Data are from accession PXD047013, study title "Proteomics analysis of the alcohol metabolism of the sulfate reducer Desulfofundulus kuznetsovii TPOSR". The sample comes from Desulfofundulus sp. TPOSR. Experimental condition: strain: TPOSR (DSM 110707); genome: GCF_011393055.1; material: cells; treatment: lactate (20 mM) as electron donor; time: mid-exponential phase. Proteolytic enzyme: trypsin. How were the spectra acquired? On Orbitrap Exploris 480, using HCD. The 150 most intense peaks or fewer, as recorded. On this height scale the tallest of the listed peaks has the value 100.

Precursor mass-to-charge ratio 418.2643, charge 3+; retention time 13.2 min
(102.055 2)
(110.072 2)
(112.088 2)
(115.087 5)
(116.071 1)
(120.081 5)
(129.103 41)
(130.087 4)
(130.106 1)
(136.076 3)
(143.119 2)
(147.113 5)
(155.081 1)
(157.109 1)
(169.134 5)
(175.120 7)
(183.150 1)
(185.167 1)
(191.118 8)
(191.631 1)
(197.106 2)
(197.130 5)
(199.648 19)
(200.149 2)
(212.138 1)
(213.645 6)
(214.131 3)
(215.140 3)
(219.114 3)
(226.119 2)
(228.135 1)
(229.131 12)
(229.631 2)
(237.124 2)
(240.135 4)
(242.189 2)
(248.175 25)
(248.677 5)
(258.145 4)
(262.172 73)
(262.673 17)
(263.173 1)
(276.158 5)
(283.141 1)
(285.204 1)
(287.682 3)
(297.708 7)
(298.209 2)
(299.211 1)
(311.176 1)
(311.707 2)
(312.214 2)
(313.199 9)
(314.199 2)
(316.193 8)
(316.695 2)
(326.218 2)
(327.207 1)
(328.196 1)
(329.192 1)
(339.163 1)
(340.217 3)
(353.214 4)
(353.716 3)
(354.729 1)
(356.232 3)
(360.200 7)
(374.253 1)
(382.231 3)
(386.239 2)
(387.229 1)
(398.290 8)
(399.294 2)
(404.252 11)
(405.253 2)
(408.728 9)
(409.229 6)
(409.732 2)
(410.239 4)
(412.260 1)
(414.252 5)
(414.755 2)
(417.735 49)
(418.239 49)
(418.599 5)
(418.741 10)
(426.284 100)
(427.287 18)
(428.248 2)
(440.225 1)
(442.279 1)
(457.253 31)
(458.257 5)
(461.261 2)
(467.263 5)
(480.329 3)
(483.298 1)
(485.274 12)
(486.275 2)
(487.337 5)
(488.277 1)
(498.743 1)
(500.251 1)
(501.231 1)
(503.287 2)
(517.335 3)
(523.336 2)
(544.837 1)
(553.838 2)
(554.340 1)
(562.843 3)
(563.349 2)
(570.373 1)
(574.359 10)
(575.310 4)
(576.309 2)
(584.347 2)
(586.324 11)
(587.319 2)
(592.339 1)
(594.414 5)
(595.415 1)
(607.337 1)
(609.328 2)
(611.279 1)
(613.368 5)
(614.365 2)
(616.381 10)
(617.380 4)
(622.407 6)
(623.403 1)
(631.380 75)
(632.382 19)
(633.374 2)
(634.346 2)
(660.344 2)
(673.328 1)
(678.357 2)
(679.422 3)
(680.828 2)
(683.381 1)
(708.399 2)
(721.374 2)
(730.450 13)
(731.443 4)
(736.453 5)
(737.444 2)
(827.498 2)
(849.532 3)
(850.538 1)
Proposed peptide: GRVLPVGGIKEK (confidence 0.99)
Mods: none
Chemical formula: C56H101N17O15
Calculated mass: 1251.7663 Da
Precursor error: +3.8 ppm
Cleavages seen: 10 of 11
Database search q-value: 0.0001
Peaks accounted for: 102.055 [immonium E], 112.088 [immonium R-NH3], 129.103 [y1-H2O], 130.087 [y1-NH3], 130.106 [y1-H2O 13C], 147.113 [y1], 169.134 [internal PV-CO], 197.106 [b2-NH3], 197.130 [internal PV], 213.645 [b4 2+], 214.131 [b2], 228.135 [internal GGI], 242.189 [internal IK], 258.145 [y2-H2O], 262.172 [b5 2+], 262.673 [b5 2+ 13C], 263.173 [b5 2+ 13C2], 276.158 [y2], 285.204 [a3], 287.682 [y5 2+], 299.211 [internal GIK], 311.707 [b6 2+], 313.199 [b3], 314.199 [y9 3+], 316.193 [y6 2+], 316.695 [y6 2+ 13C], 340.217 [b7 2+], 356.232 [internal GGIK], 386.239 [y3-H2O], 387.229 [y3-NH3], 398.290 [a4], 399.294 [a4 13C], 404.252 [y3], 405.253 [y3 13C], 412.260 [p-H2O 3+], 414.252 [y8 2+], 414.755 [y8 2+ 13C], 426.284 [b4], 427.287 [b4 13C], 428.248 [internal GIKE], 517.335 [y4], 523.336 [b5], 544.837 [b11-H2O 2+], 553.838 [b11 2+], 554.340 [b11 2+ 13C], 574.359 [y5], 594.414 [a6], 595.415 [a6 13C], 613.368 [y6-H2O], 622.407 [b6], 631.380 [y6], 632.382 [y6 13C], 679.422 [b7], 730.450 [y7], 736.453 [b8], 827.498 [y8], 849.532 [b9], 850.538 [b9 13C]